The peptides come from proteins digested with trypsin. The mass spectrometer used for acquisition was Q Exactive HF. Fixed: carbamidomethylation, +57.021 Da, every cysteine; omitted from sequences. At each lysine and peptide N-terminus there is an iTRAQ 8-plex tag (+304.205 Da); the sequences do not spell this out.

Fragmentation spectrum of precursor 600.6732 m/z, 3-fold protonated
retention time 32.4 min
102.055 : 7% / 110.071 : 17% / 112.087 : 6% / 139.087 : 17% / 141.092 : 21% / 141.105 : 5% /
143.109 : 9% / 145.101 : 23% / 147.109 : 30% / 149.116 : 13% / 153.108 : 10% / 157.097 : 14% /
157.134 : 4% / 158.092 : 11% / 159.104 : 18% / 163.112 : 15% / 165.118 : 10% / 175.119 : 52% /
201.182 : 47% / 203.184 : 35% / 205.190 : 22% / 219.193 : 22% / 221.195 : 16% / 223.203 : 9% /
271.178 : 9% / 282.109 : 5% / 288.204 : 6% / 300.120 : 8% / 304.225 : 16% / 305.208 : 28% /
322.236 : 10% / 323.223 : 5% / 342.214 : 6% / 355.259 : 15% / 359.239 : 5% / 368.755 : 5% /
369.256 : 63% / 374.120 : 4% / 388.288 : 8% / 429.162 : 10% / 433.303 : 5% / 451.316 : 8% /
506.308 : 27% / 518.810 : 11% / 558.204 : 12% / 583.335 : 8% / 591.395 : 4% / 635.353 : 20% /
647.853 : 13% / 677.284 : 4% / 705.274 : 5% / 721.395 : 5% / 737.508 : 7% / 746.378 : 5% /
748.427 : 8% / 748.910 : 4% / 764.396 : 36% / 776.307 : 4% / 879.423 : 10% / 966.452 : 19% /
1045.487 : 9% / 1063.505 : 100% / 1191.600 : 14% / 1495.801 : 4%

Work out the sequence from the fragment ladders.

Converting the precursor at m/z 600.6732 (3+) to neutral mass gives 1798.998 Da.

y series from the C-terminal end, starting value H2O + H+ (19.018):
y1 175.119: +156.101 = R
y2 288.204: +113.085 = L/I
y3 359.239: +71.035 = A
y4 506.308: +147.069 = F
y5 635.353: +129.045 = E
y6 764.396: +129.043 = E
y7 879.423: +115.027 = D
y8 966.452: +87.029 = S
y9 1063.505: +97.053 = P
MH+ minus the last y ion: 736.50 = K(+304.21) with the terminal +304.21

This spectrum was matched to KPSDEEFALR, which has a computed mass of 1799.004 Da. The ladders do not distinguish L from I.

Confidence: 99%
Peaks accounted for: 102.055 [imm. E], 112.087 [imm. R-NH3], 158.092 [y1-NH3], 175.119 [y1], 271.178 [y2-NH3], 282.109 [internal-PSD-H2O], 288.204 [y2], 300.120 [internal-PSD], 342.214 [y3-NH3], 359.239 [y3], 369.256 [b1++], 374.120 [internal-DEE], 429.162 [internal-PSDE], 506.308 [y4], 518.810 [b4++], 558.204 [internal-PSDEE], 583.335 [b5++], 635.353 [y5], 647.853 [b6++], 705.274 [internal-PSDEEF], 721.395 [b7++], 737.508 [b1], 746.378 [y6-H2O], 764.396 [y6], 879.423 [y7], 966.452 [y8], 1045.487 [y9-H2O], 1063.505 [y9], 1495.801 [b8-NH3]